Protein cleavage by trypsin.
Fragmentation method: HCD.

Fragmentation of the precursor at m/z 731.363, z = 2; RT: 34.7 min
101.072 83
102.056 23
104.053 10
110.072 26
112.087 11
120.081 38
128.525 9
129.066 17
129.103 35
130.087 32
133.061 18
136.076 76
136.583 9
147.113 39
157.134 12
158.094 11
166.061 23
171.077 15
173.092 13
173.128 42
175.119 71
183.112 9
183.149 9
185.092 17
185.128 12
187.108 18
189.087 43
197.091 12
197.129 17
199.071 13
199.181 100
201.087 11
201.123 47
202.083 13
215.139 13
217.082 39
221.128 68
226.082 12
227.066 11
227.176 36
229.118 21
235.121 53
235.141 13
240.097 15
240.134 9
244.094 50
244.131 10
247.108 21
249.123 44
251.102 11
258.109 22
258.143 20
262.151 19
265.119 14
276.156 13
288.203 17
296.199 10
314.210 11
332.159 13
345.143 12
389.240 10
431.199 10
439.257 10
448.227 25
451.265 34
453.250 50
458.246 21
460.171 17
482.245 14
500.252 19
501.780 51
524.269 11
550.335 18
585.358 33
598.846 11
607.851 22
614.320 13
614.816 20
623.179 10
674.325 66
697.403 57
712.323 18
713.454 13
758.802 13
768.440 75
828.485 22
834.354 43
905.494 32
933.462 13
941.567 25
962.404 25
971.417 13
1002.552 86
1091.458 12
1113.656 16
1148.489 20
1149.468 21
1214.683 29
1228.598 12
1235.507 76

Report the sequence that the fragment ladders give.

The precursor's neutral mass is 1460.711 Da, given m/z 731.363 and charge 2+.

Series: y; read from: C-terminus; start: water plus a proton (19.018):
y1 175.119: +156.101 = R
y2 288.203: +113.084 = L/I
y3 451.265: +163.062 = Y
y4 550.335: +99.070 = V
y5 697.403: +147.068 = F
y6 768.440: +71.037 = A
y7 905.494: +137.054 = H
y8 1002.552: +97.058 = P
Spacing between the final y ion and MH+: 459.17 = an unassigned stretch

In the b series, reading runs from the N-terminus and begins at a proton (1.007):
b2 217.082: +216.075 = a gap that fits D + T, or E + S (order open)
b3 345.143: +128.061 = Q
b4 460.171: +115.028 = D

These singly charged ions give only part of the sequence: {216.075}QDPHAFVYLR. Read L as L or I.

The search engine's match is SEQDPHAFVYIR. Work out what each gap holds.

SE accounts for the 216.075 gap (calc. 216.075).
The whole peptide comes to 1460.705 Da, against 1460.711 measured.

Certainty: 99%
Annotated peaks:
175.12: y1+
288.20: y2+
451.27: y3+
550.34: y4+
697.40: y5+
768.44: y6+
905.49: y7+
453.25: y7++
1002.55: y8+
501.78: y8++
217.08: b2+
345.14: b3+
460.17: b4+
158.09: y1-NH3+
614.32: y10-H2O++
199.07: b2-H2O+
189.09: a2+
101.07: imm. Q
102.06: imm. E
110.07: imm. H
112.09: imm. R-NH3
120.08: imm. F
136.08: imm. Y